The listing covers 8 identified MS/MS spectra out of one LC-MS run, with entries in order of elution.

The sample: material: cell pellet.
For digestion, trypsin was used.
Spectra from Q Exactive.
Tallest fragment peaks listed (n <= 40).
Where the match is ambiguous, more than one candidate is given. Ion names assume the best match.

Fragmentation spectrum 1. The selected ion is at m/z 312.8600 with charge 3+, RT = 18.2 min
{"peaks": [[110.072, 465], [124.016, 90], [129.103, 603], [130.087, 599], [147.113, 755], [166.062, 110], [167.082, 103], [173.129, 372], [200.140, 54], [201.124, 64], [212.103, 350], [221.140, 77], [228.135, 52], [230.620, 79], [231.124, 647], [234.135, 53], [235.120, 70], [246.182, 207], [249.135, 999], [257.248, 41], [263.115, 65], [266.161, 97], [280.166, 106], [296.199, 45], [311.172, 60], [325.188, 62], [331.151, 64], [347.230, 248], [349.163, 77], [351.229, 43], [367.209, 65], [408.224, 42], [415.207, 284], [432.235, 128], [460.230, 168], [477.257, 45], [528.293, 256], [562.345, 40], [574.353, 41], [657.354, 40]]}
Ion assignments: 110.072 Imm-H, 129.103 y1-H2O, 130.087 y1-NH3, 147.113 y1, 173.129 int. TV-CO, 200.140 int. NI-CO, 201.124 int. TV, 212.103 int. PN, 228.135 int. NI, 230.620 b4-NH3²⁺, 235.120 int. HP, 246.182 y2, 249.135 b2-NH3, 266.161 b2, 325.188 int. PNI, 347.230 y3, 349.163 int. HPN, 460.230 b4-NH3, 477.257 b4, 574.353 y5
Shortlist:
- KHPNITVK (confidence 99%)

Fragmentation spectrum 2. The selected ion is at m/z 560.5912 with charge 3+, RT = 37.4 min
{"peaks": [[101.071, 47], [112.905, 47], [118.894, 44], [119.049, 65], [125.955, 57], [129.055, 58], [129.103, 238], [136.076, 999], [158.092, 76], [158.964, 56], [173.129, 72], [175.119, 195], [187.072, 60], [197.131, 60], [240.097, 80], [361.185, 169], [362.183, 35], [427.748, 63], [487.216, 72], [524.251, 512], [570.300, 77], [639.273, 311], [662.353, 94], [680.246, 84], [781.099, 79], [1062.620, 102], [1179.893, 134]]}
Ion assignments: 101.071 Imm-Q, 136.076 Imm-Y, 158.092 y1-NH3, 175.119 y1, 187.072 int. GE, 361.185 y3, 524.251 y4, 639.273 y5, 662.353 b5
Shortlist:
- KYEQLDTYDYGER (confidence 90%)

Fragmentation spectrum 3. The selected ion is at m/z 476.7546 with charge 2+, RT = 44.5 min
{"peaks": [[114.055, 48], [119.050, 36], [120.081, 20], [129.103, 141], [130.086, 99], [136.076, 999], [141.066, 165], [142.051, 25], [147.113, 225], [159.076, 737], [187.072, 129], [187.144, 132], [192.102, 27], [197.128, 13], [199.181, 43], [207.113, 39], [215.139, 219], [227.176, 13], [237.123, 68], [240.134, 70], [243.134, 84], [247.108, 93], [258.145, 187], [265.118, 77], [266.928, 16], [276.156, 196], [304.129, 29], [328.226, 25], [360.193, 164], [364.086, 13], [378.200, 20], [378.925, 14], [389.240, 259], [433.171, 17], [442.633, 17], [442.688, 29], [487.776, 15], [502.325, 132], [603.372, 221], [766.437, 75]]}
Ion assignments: 129.103 y1-H2O, 130.086 y1-NH3, 136.076 Imm-Y, 147.113 y1, 159.076 a2, 187.072 b2, 187.144 int. TI-CO, 197.128 int. TI-H2O, 199.181 int. IL-CO, 215.139 int. TI, 227.176 int. IL, 237.123 int. YT-CO, 243.134 int. LE, 247.108 int. YT-H2O, 258.145 y2-H2O, 265.118 int. YT, 276.156 y2, 328.226 int. TIL, 360.193 int. YTI-H2O, 378.200 int. YTI, 389.240 y3, 433.171 b4-H2O, 502.325 y4, 603.372 y5, 766.437 y6
Shortlist:
- DAYTILEK (confidence 99%)

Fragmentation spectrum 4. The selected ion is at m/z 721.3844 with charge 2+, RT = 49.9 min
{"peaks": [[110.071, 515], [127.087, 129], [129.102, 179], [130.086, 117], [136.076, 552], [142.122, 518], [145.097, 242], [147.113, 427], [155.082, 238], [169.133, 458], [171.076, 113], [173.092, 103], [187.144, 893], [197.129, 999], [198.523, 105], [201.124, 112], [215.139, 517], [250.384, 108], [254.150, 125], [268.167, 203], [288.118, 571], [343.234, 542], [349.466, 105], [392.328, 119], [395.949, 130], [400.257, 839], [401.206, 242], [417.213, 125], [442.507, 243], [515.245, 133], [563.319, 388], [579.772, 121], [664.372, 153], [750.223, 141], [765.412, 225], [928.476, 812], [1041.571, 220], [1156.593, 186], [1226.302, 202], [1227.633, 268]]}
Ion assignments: 127.087 int. GP-CO, 129.102 y1-H2O, 130.086 y1-NH3, 136.076 Imm-Y, 145.097 int. TA-CO, 147.113 y1, 155.082 int. GP, 173.092 int. TA, 187.144 a2, 197.129 b2-H2O, 215.139 b2, 254.150 int. GPV, 268.167 b3-H2O, 288.118 int. TAD, 343.234 y3, 400.257 y4, 401.206 b4, 417.213 int. YGPV, 563.319 y5, 664.372 y6, 765.412 y7, 928.476 y8, 1041.571 y9, 1156.593 y10, 1227.633 y11
Shortlist:
- LTADIYTTYGPVK (confidence 99%)

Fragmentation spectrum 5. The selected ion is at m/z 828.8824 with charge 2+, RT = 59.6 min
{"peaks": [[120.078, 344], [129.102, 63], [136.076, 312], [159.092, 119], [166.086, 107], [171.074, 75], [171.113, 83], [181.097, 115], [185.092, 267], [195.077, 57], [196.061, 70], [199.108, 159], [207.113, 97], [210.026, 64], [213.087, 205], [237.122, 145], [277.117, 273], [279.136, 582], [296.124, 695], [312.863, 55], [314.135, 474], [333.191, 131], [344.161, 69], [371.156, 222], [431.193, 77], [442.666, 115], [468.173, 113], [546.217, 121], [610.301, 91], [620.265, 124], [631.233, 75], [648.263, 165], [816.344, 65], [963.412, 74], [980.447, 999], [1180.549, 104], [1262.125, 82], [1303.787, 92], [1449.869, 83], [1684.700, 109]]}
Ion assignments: 129.102 y1-H2O, 136.076 Imm-Y, 159.092 Imm-W, 171.113 int. PT-CO, 181.097 int. PT-H2O, 185.092 a2, 195.077 b2-H2O, 199.108 int. PT, 213.087 b2, 296.124 b3-H2O, 314.135 b3, 333.191 y2, 371.156 int. PGTD, 546.217 b5-H2O, 610.301 y4, 648.263 int. PGTDNY, 963.412 y8-NH3, 980.447 y8, 1180.549 y10
Shortlist:
- DPTYSLPGTDNYWK (confidence 90%)

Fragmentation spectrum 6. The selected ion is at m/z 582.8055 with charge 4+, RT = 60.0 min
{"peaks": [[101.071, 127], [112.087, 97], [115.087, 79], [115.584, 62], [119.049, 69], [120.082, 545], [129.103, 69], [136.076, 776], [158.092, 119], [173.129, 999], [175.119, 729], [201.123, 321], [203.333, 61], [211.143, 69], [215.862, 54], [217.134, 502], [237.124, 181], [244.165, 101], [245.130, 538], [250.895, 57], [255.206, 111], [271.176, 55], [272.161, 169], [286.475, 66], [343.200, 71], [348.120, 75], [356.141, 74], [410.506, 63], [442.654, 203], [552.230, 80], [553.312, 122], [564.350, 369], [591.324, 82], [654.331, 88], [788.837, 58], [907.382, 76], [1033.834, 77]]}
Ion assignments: 112.087 Imm-R-NH3, 120.082 Imm-F, 136.076 Imm-Y, 158.092 y1-NH3, 173.129 a2, 175.119 y1, 201.123 b2, 217.134 int. PF-CO, 244.165 a3, 245.130 int. PF, 271.176 y2-NH3, 272.161 b3, 343.200 b4, 553.312 y9²⁺, 564.350 y4, 654.331 y11²⁺
Shortlist:
- TVAAPFVATYSDVNRGDYLIR (confidence 90%)

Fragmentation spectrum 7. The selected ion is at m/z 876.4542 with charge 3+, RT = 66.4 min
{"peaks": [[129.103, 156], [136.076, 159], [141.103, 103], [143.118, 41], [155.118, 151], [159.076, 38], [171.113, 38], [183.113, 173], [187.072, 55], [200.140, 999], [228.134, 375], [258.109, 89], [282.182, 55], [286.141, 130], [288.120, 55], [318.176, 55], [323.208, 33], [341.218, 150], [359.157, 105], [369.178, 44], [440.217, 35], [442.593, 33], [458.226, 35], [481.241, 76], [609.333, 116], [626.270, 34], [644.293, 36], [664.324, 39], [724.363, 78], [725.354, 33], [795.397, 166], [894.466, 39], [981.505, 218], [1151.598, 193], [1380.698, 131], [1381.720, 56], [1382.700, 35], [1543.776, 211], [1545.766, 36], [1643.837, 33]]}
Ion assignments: 129.103 y1-H2O, 136.076 Imm-Y, 143.118 int. GL-CO, 159.076 int. TG, 171.113 int. GL, 187.072 int. GE, 200.140 a2, 228.134 b2, 258.109 int. GEA, 286.141 int. LDG, 288.120 int. TGE, 318.176 y3, 323.208 b3-H2O, 341.218 b3, 359.157 int. TGEA, 481.241 y4, 609.333 y5, 724.363 y6, 795.397 y7, 894.466 y8, 981.505 y9, 1151.598 y11, 1380.698 y13, 1543.776 y14
Shortlist:
- NLLDGLTGEAVYTQGISVADKYGNK isolated at M+1 (confidence 90%)

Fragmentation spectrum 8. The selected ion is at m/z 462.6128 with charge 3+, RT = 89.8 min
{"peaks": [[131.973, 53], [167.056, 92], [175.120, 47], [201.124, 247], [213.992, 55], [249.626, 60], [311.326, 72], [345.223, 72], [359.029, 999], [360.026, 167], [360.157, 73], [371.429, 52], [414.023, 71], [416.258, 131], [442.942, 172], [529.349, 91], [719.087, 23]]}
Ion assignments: 175.120 y1, 201.124 a2, 345.223 y3, 360.157 b3, 416.258 y4, 529.349 y5
Shortlist:
- DIMSVVLVIAVAR (confidence 90%)